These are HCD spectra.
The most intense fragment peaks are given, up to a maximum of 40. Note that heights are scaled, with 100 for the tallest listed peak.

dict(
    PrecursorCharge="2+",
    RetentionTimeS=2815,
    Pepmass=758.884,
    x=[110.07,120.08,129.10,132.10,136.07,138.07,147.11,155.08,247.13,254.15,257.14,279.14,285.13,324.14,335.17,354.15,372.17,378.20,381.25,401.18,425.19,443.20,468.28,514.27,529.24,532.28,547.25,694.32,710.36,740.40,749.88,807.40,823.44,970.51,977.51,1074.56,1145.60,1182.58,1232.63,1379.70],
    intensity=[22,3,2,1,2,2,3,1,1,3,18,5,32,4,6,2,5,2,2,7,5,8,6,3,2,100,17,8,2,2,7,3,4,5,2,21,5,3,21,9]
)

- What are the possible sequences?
  HFSAPGLIFPDGMK
ID confidence: 0.99

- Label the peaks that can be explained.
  [(147.11, "y1"), (335.17, "y3"), (547.25, "y5"), (694.32, "y6"), (807.40, "y7"), (977.51, "y9"), (1074.56, "y10"), (1145.60, "y11"), (1232.63, "y12"), (1379.70, "y13"), (285.13, "b2"), (372.17, "b3"), (443.20, "b4"), (710.36, "b7"), (823.44, "b8"), (970.51, "b9"), (1182.58, "b11"), (129.10, "y1-H2O"), (529.24, "y5-H2O"), (354.15, "b3-H2O"), (425.19, "b4-H2O"), (257.14, "a2"), (749.88, "parent-H2O²⁺"), (155.08, "int. PG"), (381.25, "int. PGLI"), (110.07, "H immonium"), (120.08, "F immonium")]